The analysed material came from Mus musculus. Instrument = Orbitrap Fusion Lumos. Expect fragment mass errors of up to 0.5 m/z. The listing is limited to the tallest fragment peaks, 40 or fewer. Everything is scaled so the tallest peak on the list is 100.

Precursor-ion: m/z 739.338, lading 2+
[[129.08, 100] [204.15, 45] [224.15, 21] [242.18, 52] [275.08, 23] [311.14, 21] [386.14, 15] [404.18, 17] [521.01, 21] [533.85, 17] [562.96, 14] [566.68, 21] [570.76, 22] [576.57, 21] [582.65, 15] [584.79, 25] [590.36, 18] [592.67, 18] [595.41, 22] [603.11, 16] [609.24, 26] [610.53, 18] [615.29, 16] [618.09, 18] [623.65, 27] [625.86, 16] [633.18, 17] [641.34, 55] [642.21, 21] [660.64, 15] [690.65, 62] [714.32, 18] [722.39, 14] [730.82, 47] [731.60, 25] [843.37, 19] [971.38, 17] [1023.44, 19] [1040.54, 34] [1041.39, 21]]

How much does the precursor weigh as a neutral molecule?
1476.661 Da, obtained as 2 × (m/z − 1.00728).

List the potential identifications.
1. LKS(+79.97)KES(+79.97)LQEAGK | almost certain, 99%

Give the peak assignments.
129.08 [y1-H2O]; 204.15 [y2]; 224.15 [b2-H2O]; 242.18 [b2]; 275.08 [y3]; 311.14 [b3-H3PO4]; 386.14 [y4-H2O]; 404.18 [y4]; 690.65 [precursor-H3PO4++]; 714.32 [y7-H3PO4]; 843.37 [y8-H3PO4]; 971.38 [y9-H3PO4]

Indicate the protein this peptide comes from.
Monocarboxylate transporter 1 (Slc16a1, P53986), residues 208 to 219.